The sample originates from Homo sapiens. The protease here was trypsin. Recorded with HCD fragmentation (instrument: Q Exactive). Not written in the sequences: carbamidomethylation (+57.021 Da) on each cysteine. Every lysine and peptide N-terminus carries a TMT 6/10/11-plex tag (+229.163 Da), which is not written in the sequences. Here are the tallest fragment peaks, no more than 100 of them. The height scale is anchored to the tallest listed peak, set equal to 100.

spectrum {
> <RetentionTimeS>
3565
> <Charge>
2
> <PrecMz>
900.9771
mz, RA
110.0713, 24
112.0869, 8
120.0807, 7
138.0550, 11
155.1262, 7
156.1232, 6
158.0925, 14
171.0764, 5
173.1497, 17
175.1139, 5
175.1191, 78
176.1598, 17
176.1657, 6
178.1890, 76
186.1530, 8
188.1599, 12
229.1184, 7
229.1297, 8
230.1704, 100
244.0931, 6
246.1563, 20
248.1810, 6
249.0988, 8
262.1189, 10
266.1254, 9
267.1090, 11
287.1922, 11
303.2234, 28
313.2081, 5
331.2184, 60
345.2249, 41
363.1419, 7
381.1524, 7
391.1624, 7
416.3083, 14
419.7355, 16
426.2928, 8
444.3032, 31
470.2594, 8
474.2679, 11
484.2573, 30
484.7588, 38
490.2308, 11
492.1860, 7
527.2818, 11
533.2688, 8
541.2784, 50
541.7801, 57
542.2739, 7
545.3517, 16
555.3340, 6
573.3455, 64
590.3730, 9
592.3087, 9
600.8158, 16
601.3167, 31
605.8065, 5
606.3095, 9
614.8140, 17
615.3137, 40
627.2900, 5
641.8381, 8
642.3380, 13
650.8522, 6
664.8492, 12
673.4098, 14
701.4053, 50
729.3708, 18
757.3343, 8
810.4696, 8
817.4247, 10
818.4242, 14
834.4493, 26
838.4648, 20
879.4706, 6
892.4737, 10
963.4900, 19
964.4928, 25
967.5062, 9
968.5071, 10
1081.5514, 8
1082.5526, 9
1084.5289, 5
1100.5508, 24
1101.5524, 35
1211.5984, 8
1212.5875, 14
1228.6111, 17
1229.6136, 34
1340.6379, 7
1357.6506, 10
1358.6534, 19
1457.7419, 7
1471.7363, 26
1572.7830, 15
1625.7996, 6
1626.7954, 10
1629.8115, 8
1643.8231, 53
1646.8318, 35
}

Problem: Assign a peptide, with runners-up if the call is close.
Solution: TLEQHENFVEVAR (99%)

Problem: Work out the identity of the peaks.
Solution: cleaved tag = 230.1704, y1 = 175.1191, b3 = 573.3455, b1 = 331.2184, b7++ isotope = 541.7801, b7++ = 541.2784, b4 = 701.4053, y3 = 345.2249, b2 = 444.3032, b6++ = 484.2573, a1 = 303.2234, y7 = 834.4493, imm H = 110.0713, y9 = 1100.5508, b5 = 838.4648, y2 = 246.1563, y8 = 963.4900, b8++ = 614.8140, b8 = 1228.6111, a3 = 545.3517, y1-NH3 = 158.0925, a2 = 416.3083, a4 = 673.4098, y4 = 474.2679, int(ENFV) = 490.2308, int(HE) = 267.1090, b6 isotope = 968.5071, y7-NH3 = 817.4247, int(NF) = 262.1189, y11 = 1357.6506, int(QH) = 266.1254, b6 = 967.5062, b7 isotope = 1082.5526, int(HE-H2O) = 249.0988, b2-H2O = 426.2928, a5 = 810.4696, y2-NH3 = 229.1297, b8-NH3 = 1211.5984, imm R-NH3 = 112.0869, b7 = 1081.5514, int(ENF) = 391.1624, int(HEN) = 381.1524, int(HEN-H2O) = 363.1419, int(VE) = 229.1184, imm F = 120.0807, int(EN) = 244.0931, b3-H2O = 555.3340, b8-H2O++ = 605.8065